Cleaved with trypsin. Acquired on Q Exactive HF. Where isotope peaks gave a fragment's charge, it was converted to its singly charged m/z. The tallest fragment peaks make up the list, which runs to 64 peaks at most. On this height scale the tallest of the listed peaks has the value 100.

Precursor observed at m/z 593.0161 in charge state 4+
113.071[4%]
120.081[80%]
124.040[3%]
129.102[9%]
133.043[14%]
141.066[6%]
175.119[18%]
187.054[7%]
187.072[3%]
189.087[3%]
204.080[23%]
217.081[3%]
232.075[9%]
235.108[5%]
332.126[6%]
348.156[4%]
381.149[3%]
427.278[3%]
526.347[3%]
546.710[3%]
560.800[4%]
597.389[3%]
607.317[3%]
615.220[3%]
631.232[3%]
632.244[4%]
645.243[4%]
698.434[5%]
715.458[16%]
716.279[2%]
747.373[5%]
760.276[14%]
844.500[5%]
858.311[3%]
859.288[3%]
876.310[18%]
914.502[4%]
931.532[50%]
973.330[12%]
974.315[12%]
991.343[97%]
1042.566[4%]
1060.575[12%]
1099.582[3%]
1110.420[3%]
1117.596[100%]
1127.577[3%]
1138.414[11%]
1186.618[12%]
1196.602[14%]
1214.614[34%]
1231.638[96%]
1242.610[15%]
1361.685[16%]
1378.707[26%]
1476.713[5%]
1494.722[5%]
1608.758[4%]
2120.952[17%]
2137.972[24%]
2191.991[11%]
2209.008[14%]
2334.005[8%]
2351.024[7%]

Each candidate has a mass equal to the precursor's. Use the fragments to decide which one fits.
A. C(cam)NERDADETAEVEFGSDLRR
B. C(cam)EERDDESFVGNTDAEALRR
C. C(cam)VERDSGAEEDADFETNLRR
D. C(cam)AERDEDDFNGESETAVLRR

D fits best.

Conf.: confident, 99%
Ions assigned: imm F = 120.081; a1 = 133.043; y1 = 175.119; int. GE = 187.072; int. ES-CO = 189.087; a2 = 204.080; int. ES = 217.081; b2 = 232.075; b6++ = 381.149; y3-NH3 = 427.278; y4-NH3 = 526.347; y5-NH3 = 597.389; y11-H2O++ = 607.317; b5-NH3 = 615.220; b5 = 632.244; y6-NH3 = 698.434; y6 = 715.458; y13++ = 747.373; y7 = 844.500; b7-H2O = 858.311; b7-NH3 = 859.288; b7 = 876.310; y8-NH3 = 914.502; y8 = 931.532; b8-H2O = 973.330; b8-NH3 = 974.315; b8 = 991.343; y9-H2O = 1042.566; y9 = 1060.575; y10-H2O = 1099.582; a9 = 1110.420; y10 = 1117.596; b9 = 1138.414; y11-NH3 = 1214.614; y11 = 1231.638; y12-NH3 = 1361.685; y12 = 1378.707; y13-NH3 = 1476.713; y14 = 1608.758; y18-NH3 = 2120.952; y18 = 2137.972; y19-NH3 = 2191.991; y19 = 2209.008